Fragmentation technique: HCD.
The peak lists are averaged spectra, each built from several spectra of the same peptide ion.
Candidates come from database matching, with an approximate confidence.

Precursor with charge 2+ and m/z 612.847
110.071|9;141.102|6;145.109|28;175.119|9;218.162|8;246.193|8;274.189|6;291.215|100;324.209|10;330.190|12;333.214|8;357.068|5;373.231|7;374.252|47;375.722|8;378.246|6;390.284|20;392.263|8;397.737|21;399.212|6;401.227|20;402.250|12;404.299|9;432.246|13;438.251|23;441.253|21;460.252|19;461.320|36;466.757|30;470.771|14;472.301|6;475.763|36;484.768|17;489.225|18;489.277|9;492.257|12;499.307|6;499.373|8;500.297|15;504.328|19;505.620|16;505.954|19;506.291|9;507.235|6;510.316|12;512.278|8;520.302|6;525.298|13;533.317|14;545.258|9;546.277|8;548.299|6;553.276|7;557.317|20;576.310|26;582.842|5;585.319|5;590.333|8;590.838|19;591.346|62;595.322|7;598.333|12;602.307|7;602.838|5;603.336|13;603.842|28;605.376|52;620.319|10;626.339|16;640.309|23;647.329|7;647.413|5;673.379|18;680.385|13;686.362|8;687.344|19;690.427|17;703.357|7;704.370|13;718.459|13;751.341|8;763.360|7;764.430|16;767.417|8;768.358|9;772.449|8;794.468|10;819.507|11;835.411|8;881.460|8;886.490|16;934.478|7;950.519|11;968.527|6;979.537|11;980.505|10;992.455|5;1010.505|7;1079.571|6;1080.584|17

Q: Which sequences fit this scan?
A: [+144.1021]-TC[+57.0215]TITNVK[+144.1021]
Confidence in the match: 99%
Other possibilities: nothing close

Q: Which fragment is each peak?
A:
291.215 → y(1)
390.284 → y(2)
504.328 → y(3)
605.376 → y(4)
718.459 → y(5)
819.507 → y(6)
979.537 → y(7)
507.235 → b(3)
620.319 → b(4)
835.411 → b(6)
934.478 → b(7)
274.189 → y(1)-NH3
489.225 → b(3)-H2O
602.307 → b(4)-H2O
703.357 → b(5)-H2O
218.162 → a(1)
603.842 → p-H2O²⁺
145.109 → cleaved tag

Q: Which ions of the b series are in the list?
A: b3, b4, b6 and b7.

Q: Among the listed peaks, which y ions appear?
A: y1, y2, y3, y4, y5, y6 and y7.